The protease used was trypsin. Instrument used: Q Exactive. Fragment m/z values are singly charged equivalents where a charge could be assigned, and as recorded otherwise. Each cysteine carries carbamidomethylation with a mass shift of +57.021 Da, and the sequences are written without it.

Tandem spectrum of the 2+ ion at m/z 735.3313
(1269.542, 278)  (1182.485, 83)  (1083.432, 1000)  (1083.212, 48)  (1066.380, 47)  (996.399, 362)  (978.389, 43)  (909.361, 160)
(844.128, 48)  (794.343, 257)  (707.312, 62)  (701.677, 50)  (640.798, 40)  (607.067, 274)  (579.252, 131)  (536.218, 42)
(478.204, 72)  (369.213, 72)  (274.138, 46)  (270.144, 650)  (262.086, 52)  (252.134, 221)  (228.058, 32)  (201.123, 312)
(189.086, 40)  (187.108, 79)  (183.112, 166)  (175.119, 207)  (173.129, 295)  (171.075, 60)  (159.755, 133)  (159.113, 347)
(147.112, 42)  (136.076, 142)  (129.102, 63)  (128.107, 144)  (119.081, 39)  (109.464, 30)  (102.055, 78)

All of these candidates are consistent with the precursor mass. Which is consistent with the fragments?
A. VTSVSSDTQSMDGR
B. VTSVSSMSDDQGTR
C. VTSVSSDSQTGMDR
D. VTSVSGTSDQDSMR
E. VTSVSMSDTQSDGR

The answer is VTSVSSDSQTGMDR, option C.

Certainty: 0.99
Peak labels:
internal SV-CO: 159.113
internal TS-H2O: 171.075
a2: 173.129
y1: 175.119
b2-H2O: 183.112
internal SV: 187.108
internal TS: 189.086
b2: 201.123
b3-H2O: 270.144
internal SVS: 274.138
b4-H2O: 369.213
y4: 478.204
y5: 579.252
y6: 707.312
y7: 794.343
y8: 909.361
y9-H2O: 978.389
y9: 996.399
y10: 1083.432
y11: 1182.485
y12: 1269.542